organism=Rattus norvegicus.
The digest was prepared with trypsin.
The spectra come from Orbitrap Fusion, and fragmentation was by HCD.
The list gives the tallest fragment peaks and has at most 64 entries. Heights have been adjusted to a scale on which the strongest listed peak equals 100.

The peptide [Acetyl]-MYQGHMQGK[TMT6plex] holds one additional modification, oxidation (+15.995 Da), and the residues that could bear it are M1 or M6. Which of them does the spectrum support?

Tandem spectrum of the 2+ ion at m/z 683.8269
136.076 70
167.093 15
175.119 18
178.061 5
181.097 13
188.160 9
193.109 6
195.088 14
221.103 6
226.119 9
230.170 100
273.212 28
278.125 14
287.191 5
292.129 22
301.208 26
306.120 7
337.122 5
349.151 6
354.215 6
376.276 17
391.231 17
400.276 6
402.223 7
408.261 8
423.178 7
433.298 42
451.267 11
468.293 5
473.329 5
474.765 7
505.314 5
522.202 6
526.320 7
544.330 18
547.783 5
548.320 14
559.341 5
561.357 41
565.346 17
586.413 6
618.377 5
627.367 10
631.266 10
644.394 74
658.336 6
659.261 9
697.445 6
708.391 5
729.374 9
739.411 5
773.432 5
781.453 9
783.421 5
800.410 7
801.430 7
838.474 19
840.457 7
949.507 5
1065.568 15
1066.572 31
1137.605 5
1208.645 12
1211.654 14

M6 is the site: [Acetyl]-MYQGHM[Oxidation]QGK[TMT6plex]. What is seen for b2 at 337.122, b4 at 522.202 and b5 at 659.261 fits M6 and does not fit M1.

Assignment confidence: 99%
Assignments:
Y immonium: 136.076
cleaved tag: 230.170
b2: 337.122
internal YQG: 349.151
y1: 376.276
y2: 433.298
b4: 522.202
y3-NH3: 544.330
y3: 561.357
a5: 631.266
y4-CH4SO: 644.394
b5: 659.261
y4: 708.391
y5-CH4SO: 781.453
y6-CH4SO: 838.474